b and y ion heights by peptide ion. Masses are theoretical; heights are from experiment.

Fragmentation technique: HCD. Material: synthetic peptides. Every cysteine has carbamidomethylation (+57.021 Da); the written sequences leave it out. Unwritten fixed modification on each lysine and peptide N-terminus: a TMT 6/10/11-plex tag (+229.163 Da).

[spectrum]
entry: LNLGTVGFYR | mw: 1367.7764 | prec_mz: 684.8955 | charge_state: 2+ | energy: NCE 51
175.119=859(y(1)) 338.182=140(y(2)) 343.254=599(b(1)) 457.297=999(b(2)) 485.251=30(y(3)) 542.272=90(y(4)) 570.381=270(b(3)) 627.403=579(b(4))
641.341=80(y(5)) 728.450=320(b(5)) 742.388=20(y(6)) 799.410=40(y(7)) 827.519=50(b(6)) 884.540=50(b(7)) 912.494=20(y(8)) 1026.537=20(y(9))

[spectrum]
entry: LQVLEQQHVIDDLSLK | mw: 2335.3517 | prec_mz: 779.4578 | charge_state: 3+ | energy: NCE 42
343.254=380(b(1)) 376.276=410(y(1)) 471.313=969(b(2)) 489.360=150(y(2)) 570.381=999(b(3)) 576.392=180(y(3)) 603.346=20(b(8)++) 683.465=649(b(4))
689.476=150(y(4)) 804.503=80(y(5)) 812.508=599(b(5)) 919.530=70(y(6)) 940.567=350(b(6)) 1032.614=80(y(7)) 1068.625=170(b(7)) 1131.682=20(y(8))

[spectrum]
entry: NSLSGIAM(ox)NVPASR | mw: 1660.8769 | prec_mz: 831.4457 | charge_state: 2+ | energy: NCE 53
175.119=749(y(1)) 262.151=140(y(2)) 333.188=50(y(3)) 344.213=819(b(1)) 430.241=430(y(4)) 431.245=999(b(2)) 529.309=80(y(5)) 544.329=330(b(3))
631.361=360(b(4)) 643.352=100(y(6)) 688.383=819(b(5)) 801.467=190(b(6)) 872.504=70(b(7))

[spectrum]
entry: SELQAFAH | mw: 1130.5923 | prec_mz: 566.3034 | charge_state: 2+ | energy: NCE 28
156.077=999(y(1)) 227.114=330(y(2)) 317.202=10(b(1)) 374.182=80(y(3)) 445.219=40(y(4)) 446.245=60(b(2)) 559.329=110(b(3)) 686.362=20(y(6))
687.387=230(b(4)) 758.425=500(b(5)) 905.493=470(b(6)) 976.530=669(b(7))

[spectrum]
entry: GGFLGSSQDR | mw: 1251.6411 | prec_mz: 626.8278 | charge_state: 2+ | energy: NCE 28
175.119=999(y(1)) 287.192=70(b(1)) 290.146=30(y(2)) 344.213=50(b(2)) 418.204=10(y(3)) 491.282=120(b(3)) 505.237=20(y(4)) 592.269=40(y(5))
604.366=180(b(4)) 649.290=90(y(6)) 661.387=110(b(5)) 748.419=90(b(6)) 762.374=40(y(7)) 835.451=60(b(7)) 909.442=10(y(8)) 963.510=40(b(8))
1078.537=310(b(9))

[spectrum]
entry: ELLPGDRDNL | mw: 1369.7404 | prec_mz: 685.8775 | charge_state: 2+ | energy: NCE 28
132.102=20(y(1)) 246.145=30(y(2)) 359.213=430(b(1)) 472.297=380(b(2)) 505.795=140(b(7)++) 517.273=400(y(4)) 563.309=410(b(8)++) 585.381=999(b(3))
620.330=220(b(9)++) 739.455=30(b(5)) 786.374=609(y(7)) 854.482=260(b(6)) 899.458=140(y(8)) 1012.542=160(y(9))

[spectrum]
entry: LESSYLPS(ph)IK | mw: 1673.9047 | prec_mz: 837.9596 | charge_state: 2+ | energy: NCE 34
343.254=400(b(1)) 376.276=829(y(1)) 472.297=360(b(2)) 489.360=779(y(2)) 559.329=160(b(3)) 646.361=340(b(4)) 809.424=719(b(5)) 922.508=999(b(6))

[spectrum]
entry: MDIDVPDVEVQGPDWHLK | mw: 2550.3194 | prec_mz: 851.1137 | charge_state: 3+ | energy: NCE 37
313.713=180(y(3)++) 361.211=50(b(1)) 376.276=539(y(1)) 406.753=100(y(4)++) 464.266=30(y(5)++) 476.238=270(b(2)) 489.360=669(y(2)) 512.792=120(y(6)++)
541.303=190(y(7)++) 589.322=100(b(3)) 626.419=430(y(3)) 654.867=50(y(9)++) 704.349=999(b(4)) 768.922=10(y(11)++) 803.417=999(b(5)) 812.498=250(y(4))
874.962=20(y(13)++) 900.470=10(b(6)) 927.525=50(y(5)) 1015.497=390(b(7)) 1024.578=110(y(6)) 1081.599=220(y(7)) 1114.565=80(b(8)) 1209.658=20(y(8))
1243.608=150(b(9)) 1308.726=20(y(9)) 1342.676=30(b(10)) 1470.735=20(b(11))

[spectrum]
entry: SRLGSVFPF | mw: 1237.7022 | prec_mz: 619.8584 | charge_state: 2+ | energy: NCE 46
166.086=50(y(1)) 263.139=999(y(2)) 317.202=70(b(1)) 322.208=50(b(4)++) 365.724=290(b(5)++) 410.207=30(y(3)) 415.258=70(b(6)++) 473.303=120(b(2))
488.793=10(b(7)++) 586.387=20(b(3)) 643.409=100(b(4)) 730.441=320(b(5)) 829.509=150(b(6)) 976.578=20(b(7))

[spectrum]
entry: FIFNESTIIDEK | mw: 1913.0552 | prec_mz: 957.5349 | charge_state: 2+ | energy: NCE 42
376.276=280(y(1)) 377.239=999(b(1)) 490.323=380(b(2)) 505.318=390(y(2)) 620.345=130(y(3)) 637.391=130(b(3)) 733.429=80(y(4)) 751.434=110(b(4))
846.513=30(y(5)) 880.477=90(b(5)) 947.561=20(y(6)) 967.509=60(b(6)) 1034.593=30(y(7)) 1068.556=50(b(7)) 1163.636=20(y(8)) 1181.640=20(b(8))

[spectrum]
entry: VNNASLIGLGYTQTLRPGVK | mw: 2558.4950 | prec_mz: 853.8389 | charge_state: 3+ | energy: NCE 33
329.239=555(b(1)) 376.276=444(y(1)) 443.282=222(b(2)) 557.324=222(b(3)) 628.362=222(b(4)) 629.418=999(y(4)) 715.394=333(b(5)) 724.925=111(y(11)++)
781.467=111(y(12)++) 809.978=555(y(13)++) 828.478=444(b(6)) 866.520=333(y(14)++) 923.062=222(y(15)++) 941.562=444(b(7)) 966.049=333(b(16)++) 966.578=555(y(16)++)
998.583=333(b(8)) 1002.096=222(y(17)++) 1059.118=222(y(18)++) 1092.621=111(b(19)++) 1111.667=222(b(9)) 1116.139=444(y(19)++) 1168.689=111(b(10)) 1228.757=111(y(9))
1448.842=222(y(11)) 1618.948=222(y(13))